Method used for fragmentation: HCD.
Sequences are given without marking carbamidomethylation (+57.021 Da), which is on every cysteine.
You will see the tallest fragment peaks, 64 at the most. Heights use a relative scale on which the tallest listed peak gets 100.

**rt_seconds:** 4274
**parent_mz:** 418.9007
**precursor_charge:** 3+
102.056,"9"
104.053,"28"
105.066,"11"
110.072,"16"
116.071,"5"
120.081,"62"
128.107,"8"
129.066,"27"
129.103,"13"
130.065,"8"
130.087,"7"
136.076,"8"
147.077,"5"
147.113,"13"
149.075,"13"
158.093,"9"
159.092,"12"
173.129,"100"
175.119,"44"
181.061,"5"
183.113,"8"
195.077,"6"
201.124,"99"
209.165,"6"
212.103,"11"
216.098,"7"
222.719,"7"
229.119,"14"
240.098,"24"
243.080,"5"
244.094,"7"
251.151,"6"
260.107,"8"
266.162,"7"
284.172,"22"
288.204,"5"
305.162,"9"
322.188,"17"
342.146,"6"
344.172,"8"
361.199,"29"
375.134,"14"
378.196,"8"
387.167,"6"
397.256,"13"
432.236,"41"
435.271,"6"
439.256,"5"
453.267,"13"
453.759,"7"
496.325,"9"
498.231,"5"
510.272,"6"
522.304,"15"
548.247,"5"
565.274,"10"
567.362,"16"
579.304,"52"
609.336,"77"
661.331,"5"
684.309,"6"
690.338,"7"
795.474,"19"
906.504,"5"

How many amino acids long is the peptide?
A total of 11 residues.

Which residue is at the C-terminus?
Residue: lysine (K).

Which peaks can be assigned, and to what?
147.113 [y1+], 284.172 [y2+], 397.256 [y3+], 496.325 [y4+], 567.362 [y5+], 795.474 [y7+], 201.124 [b2+], 129.103 [y1-H2O+], 130.087 [y1-NH3+], 266.162 [y2-H2O+], 906.504 [y8-NH3+], 453.267 [y8-H2O++], 453.759 [y8-NH3++], 183.113 [b2-H2O+], 173.129 [a2+], 375.134 [int MQD], 104.053 [imm. M], 110.072 [imm. H]

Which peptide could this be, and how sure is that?
SIMQDLAVLHK
P(correct): 99%

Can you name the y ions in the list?
y1, y2, y3, y4, y5 and y7.

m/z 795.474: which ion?
For m/z 795.474, the assignment is y7+: the last 7 residues (DLAVLHK), charge 1+.